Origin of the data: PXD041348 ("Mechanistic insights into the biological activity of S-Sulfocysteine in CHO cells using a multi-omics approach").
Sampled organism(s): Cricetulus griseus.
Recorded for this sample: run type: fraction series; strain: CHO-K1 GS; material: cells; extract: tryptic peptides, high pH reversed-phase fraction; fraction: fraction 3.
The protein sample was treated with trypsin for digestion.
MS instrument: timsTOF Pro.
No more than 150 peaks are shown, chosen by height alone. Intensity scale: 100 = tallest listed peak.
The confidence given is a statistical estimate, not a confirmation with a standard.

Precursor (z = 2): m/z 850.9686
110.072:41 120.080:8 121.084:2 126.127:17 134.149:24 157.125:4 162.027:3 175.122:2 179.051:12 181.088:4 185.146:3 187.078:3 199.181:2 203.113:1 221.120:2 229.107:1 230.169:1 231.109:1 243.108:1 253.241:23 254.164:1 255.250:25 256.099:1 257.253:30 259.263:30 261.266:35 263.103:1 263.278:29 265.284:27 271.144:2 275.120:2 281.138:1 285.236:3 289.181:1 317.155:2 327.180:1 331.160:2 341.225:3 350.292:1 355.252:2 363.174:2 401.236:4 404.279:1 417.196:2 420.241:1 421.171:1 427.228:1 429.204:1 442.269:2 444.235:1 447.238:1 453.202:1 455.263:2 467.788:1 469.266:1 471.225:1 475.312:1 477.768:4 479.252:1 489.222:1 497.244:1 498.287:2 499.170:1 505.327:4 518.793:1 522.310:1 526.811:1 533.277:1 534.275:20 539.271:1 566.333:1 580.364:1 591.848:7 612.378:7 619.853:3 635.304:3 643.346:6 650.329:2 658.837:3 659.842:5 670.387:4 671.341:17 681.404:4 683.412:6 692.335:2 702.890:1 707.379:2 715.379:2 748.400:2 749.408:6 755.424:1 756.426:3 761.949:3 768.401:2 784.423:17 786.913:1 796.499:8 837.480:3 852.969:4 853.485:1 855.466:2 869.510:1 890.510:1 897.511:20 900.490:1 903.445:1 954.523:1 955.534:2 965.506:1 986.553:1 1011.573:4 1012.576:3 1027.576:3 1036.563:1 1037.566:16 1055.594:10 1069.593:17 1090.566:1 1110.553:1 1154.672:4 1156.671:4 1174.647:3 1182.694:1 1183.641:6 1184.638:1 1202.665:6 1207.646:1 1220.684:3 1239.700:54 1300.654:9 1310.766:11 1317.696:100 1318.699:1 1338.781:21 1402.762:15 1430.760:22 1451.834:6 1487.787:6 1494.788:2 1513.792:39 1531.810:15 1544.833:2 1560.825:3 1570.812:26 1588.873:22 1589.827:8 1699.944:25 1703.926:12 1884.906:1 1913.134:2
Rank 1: (tmtpro)-VAHALSEGLGVIAC(cam)
How sure: 0.99
Modifications: a TMTpro tag on the N-terminus and carbamidomethylation on C14 | Formula: C68[13C]7H126N18[15N]2O22S | Calculated mass: 1699.9252 Da | Matched intensity: 23% | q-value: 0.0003 | Specificity: one end was not made by the enzyme | Residues whose order the peaks leave open: S6-G8
Fragment matches:
ion	m/z
b10	1239.700
H immonium	110.072
tag reporter	134.149
b11	1338.781
tag reporter	126.127
b8	1069.593
y1	179.051
a11	1310.766
b5	796.499
b9^2	591.848
b3	612.378
b12	1451.834
b4	683.412
b13^2	761.949
y3	363.174
b9	1182.694
b1	404.279
b2	475.312